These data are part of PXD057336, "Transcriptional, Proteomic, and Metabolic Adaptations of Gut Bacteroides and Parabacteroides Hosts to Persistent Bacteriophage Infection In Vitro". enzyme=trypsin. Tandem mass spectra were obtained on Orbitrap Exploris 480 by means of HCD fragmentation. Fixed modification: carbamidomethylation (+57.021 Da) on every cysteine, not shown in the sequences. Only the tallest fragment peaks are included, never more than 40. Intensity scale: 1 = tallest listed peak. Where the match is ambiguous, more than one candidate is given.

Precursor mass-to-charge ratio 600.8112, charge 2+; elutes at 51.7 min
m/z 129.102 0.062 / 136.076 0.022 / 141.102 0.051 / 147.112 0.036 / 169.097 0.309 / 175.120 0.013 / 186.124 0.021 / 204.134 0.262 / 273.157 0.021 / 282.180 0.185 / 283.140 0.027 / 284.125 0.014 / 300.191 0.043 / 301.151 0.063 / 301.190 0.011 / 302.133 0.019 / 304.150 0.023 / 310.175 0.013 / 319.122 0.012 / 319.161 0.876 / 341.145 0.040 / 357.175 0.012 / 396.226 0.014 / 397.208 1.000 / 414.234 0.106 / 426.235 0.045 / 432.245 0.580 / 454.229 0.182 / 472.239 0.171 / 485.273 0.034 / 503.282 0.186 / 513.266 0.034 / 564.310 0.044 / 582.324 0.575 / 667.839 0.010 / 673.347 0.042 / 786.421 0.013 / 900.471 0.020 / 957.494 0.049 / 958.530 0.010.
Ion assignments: 175.120 [y1], 273.157 [a4], 283.140 [b4-H2O], 301.151 [b4], 673.347 [y6], 786.421 [y7], 900.471 [y9], 957.494 [y10]
Putative peptide: SGVGGGIAAVCPR
Probability correct: 90%
Mods: only the fixed ones; Chemical formula: C49H85N17O16S; Intensity explained: 5%; Bond coverage: 5 of 12; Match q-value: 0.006; Measured neutral mass: 1199.608 Da; Residues whose order the peaks leave open: S1-V3, A8-P12